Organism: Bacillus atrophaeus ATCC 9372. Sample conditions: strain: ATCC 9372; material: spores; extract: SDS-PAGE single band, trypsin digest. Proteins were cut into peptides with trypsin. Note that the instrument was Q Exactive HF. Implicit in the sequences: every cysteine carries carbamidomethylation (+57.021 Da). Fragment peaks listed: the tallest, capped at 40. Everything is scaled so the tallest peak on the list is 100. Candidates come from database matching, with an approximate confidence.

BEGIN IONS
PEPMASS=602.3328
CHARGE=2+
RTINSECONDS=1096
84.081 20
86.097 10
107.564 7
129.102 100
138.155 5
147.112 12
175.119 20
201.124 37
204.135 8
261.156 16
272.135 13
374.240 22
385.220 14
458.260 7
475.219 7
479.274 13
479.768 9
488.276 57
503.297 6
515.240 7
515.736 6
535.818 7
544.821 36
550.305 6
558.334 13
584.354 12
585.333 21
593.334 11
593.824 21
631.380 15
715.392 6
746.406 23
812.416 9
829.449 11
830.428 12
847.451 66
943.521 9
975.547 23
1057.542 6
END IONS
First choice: DIKTDKEIGGK [0.99]
Mods: none | Formula: C51H90N14O19 | Matched intensity: 79% | Bond coverage: 9 of 10 | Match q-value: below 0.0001 | Source protein: Lipoprotein (BATR1942_13985, A0ABM5M0W3) | Position in protein: 29-39 | Organism: Bacillus atrophaeus | Precursor neutral mass: 1202.651 Da | Stretches of unproven order: K6-E7
Labelled peaks: 147.112 = y1, 204.135 = y2, 261.156 = y3, 374.240 = y4, 631.380 = y6, 746.406 = y7, 847.451 = y8, 975.547 = y9, 488.276 = y9++, 544.821 = y10++, 458.260 = b4, 830.428 = b7, 943.521 = b8, 1057.542 = b10, 129.102 = y1-H2O, 829.449 = y8-H2O, 479.274 = y9-H2O++, 479.768 = y9-NH3++, 535.818 = y10-H2O++, 812.416 = b7-H2O, 201.124 = a2, 593.334 = precursor-H2O++, 593.824 = precursor-NH3++, 84.081 = imm(K-NH3), 86.097 = imm(L/I)